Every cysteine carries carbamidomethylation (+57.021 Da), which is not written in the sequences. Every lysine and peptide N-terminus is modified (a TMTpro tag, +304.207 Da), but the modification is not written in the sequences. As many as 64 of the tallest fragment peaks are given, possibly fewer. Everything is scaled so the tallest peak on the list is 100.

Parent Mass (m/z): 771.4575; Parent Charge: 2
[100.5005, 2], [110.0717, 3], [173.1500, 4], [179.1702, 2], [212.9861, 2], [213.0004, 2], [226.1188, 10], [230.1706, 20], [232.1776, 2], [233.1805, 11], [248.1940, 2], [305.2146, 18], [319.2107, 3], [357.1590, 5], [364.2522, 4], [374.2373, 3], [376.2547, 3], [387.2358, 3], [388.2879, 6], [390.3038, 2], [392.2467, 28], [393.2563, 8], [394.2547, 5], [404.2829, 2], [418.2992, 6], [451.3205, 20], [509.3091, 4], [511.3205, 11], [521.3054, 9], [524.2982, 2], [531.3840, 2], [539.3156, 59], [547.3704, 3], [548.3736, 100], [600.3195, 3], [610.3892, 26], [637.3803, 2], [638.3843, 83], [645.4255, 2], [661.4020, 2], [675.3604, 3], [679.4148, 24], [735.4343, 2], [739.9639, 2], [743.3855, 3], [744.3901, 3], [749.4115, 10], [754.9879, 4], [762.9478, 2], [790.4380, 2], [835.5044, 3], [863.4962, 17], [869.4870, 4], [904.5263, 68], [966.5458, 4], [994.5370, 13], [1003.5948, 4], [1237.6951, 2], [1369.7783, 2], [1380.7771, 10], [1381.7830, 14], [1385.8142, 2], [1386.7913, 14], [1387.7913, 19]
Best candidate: SFVPQMPK (secure)
Formula: C59[13C]14H118N12[15N]4O17S
Precursor mass error: +4.7 ppm
Explained intensity: 72%
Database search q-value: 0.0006
Protein: Kinesin-like protein KIF13B (KIF13B, Q9NQT8)
Location: 1456-1463
Observed mass: 1540.900 Da
Residues whose order the peaks leave open: none
Labelled peaks:
y1	451.3205
y2	548.3736
y3	679.4148
y5	904.5263
y6	1003.5948
b1	392.2467
b2	539.3156
b3	638.3843
b4	735.4343
b5	863.4962
b6	994.5370
y3-H2O	661.4020
b2-H2O	521.3054
a1	364.2522
a2	511.3205
a3	610.3892
a5	835.5044
a6	966.5458
precursor-NH3++	762.9478
internal PQ	226.1188
internal PQM	357.1590
tag ion	305.2146

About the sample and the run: Sample from Homo sapiens. The sample: material: cells; health: childhood B cell precursor acute lymphoblastic leukemia; extract: soluble protein after heat treatment; fraction: 57. Proteins were digested with trypsin. Fragmentation: HCD; instrument: Q Exactive HF.